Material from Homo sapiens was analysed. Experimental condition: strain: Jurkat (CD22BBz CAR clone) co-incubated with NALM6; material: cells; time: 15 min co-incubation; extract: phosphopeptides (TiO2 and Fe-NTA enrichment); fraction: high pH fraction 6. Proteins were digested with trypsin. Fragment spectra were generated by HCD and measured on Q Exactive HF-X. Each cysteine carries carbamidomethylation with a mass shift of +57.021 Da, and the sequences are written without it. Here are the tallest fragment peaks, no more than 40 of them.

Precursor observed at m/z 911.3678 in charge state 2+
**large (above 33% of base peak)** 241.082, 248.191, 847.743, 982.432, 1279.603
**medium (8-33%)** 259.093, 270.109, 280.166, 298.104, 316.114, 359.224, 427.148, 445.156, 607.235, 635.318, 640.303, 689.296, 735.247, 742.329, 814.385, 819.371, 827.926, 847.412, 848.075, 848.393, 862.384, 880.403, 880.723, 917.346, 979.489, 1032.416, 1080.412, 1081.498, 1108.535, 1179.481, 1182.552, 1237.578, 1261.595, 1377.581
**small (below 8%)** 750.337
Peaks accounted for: {"y2+": 248.191, "y5+": 635.318, "y6+": 750.337, "y7+": 917.346, "y8+": 1080.412, "y9+": 1179.481, "y11+": 1377.581, "y11++": 689.296, "b3+": 316.114, "b4+": 445.156, "b7+": 742.329, "y3-H2O+": 359.224, "y7-H3PO4+": 819.371, "y8-H3PO4+": 982.432, "y9-H3PO4+": 1081.498, "y10-H3PO4+": 1182.552, "y11-H3PO4+": 1279.603, "y11-H3PO4++": 640.303, "b3-H2O+": 298.104, "b4-H2O+": 427.148, "p-H3PO4++": 862.384, "internal EE-H2O": 241.082, "internal EE": 259.093}
Peptide: EGEEPTVYS(ph)DEEEPK(+4)
Est. probability: 0.95
Not ruled out: nothing close
Molecular formula: C73H105[2H]4N16O36P; Monoisotopic mass: 1820.7179 Da; Mass error: +1.7 ppm; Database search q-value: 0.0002; From protein: Membrane-associated progesterone receptor component 1 (PGRMC1, O00264); Protein's organism: Homo sapiens; Order not shown by the fragments: E1-E3, P5-T6, P14-K15